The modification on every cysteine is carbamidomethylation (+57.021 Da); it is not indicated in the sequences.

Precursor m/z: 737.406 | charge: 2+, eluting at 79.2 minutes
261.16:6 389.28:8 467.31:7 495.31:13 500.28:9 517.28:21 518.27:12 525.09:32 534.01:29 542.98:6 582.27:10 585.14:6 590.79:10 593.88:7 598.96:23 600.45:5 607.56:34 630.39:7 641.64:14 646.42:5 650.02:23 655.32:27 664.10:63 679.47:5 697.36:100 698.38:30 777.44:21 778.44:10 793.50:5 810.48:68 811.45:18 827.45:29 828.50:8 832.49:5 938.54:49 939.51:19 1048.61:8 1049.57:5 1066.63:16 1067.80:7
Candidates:
  PRQISDIKQFLE | high, 99%
Molecular formula: C66H108N18O20
Calculated monoisotopic mass: 1472.7987 Da
Bond coverage: 8 of 11
Protein match: Large ribosomal subunit protein eL38A (rpl3801, Q9USR7)
Residues: 2-13
Taxon: Schizosaccharomyces pombe
Precursor neutral mass: 1472.797 Da
Residues the ladder does not order: P1-I4
What each peak is: y2 +LE = 261.16 | y6 = 777.44 | y6++ = 389.28 | b4 = 495.31 | b5 +S = 582.27 | b6 +D = 697.36 | b7 +I = 810.48 | b8 +K = 938.54 | b9 +Q = 1066.63 | b9++ = 534.01 | b10++ +F = 607.56 | b11++ +L = 664.10 | y5-H2O = 646.42 | b6-H2O = 679.47 | b7-NH3 = 793.50 | b9-H2O = 1048.61 | a4 = 467.31 | b6 isotope = 698.38 | y6 isotope = 778.44 | b7 isotope = 811.45 | b8 isotope = 939.51 | b9 isotope = 1067.80

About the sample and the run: The biological source of the sample is Schizosaccharomyces pombe OY26. Recorded for this sample: strain: oy26; material: whole cell lysate; extract: in-gel digest with GluC. Cleavage enzyme: Glu-C. Instrument and fragmentation method: LTQ Orbitrap Elite, CID. MS2 resolution: low (0.5 m/z tolerance).